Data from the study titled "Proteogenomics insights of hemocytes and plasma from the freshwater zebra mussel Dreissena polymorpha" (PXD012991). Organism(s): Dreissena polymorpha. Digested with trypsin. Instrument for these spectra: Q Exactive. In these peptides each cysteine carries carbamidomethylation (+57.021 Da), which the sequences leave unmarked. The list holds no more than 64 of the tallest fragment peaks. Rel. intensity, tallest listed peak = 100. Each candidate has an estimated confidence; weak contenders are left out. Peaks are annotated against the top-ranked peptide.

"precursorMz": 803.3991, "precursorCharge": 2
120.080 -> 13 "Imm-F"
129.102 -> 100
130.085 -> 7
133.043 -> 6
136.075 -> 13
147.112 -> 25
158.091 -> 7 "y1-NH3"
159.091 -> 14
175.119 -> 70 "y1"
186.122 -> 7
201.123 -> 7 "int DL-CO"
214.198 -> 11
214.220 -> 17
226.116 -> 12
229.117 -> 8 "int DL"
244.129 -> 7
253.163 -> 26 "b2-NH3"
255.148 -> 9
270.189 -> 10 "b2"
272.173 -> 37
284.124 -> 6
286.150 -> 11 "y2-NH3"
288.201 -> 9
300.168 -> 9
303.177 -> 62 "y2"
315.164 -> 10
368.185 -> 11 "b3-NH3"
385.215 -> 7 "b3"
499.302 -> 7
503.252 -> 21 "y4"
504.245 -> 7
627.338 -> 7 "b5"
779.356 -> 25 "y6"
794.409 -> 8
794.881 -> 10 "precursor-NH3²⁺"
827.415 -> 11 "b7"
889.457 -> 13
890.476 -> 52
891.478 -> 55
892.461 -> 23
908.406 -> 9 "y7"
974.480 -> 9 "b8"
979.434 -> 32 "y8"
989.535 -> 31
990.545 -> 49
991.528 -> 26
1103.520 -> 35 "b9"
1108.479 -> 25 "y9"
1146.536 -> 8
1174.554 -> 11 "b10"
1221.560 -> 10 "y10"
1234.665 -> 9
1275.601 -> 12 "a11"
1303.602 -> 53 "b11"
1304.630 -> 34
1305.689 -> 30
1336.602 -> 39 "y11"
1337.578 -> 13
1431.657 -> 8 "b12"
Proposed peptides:
#1 IRDLEAEFEAEQR, secure
Mods: none
Elemental formula: C68H108N20O25
Error: +2.6 ppm
Explained intensity: 45%
Organism: Dreissena polymorpha
Measured neutral mass: 1604.784 Da
Order taken from the database: I1-R2